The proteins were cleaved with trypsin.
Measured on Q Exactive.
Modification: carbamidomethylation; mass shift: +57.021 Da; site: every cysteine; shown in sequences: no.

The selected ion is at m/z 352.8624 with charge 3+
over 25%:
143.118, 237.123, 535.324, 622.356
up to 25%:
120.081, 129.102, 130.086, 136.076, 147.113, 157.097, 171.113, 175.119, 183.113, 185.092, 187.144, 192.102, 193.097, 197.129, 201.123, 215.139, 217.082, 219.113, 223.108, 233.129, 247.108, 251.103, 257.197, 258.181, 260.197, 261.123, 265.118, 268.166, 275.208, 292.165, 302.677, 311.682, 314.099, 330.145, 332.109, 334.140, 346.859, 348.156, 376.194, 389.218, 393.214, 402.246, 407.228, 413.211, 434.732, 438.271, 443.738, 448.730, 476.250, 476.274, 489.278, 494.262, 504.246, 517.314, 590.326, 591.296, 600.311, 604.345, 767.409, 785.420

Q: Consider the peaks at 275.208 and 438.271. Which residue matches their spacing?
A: Delta = 163.063; match: tyrosine (Y) (residue mass 163.063).

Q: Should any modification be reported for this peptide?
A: Nope.

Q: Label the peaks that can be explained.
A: 129.102 (y1-H2O), 130.086 (y1-NH3), 136.076 (imm(Y)), 143.118 (a2), 147.113 (y1), 157.097 (int(SP-CO)), 171.113 (b2), 185.092 (int(SP)), 187.144 (int(IT-CO)), 197.129 (int(IT-H2O)), 215.139 (int(IT)), 223.108 (int(YS-CO)), 233.129 (int(PY-CO)), 237.123 (int(TY-CO)), 247.108 (int(TY-H2O)), 251.103 (int(YS)), 257.197 (y2-H2O), 258.181 (y2-NH3), 261.123 (int(PY)), 265.118 (int(TY)), 268.166 (y4++), 275.208 (y2), 292.165 (int(YK)), 302.677 (y5-H2O++), 311.682 (y5++), 330.145 (int(YSP-H2O)), 346.859 (p-H2O+++), 348.156 (int(YSP)), 389.218 (int(PYK)), 393.214 (y6++), 434.732 (y7-H2O++), 438.271 (y3), 443.738 (y7++), 476.250 (int(SPYK)), 504.246 (b5-H2O), 517.314 (y4-H2O), 535.324 (y4), 604.345 (y5-H2O), 622.356 (y5), 767.409 (y6-H2O), 785.420 (y6)

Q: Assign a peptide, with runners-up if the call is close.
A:
* GITYSPYKK: high, 99%

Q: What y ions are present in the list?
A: y1, y2, y3, y4, y5, y6 and y7.

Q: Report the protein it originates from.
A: Uncharacterized protein (CPAR2_106500, G8B830, Candida parapsilosis), residues 293 to 301.

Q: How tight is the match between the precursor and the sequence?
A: m/z (calc) = 352.8623; error = +0.2 ppm.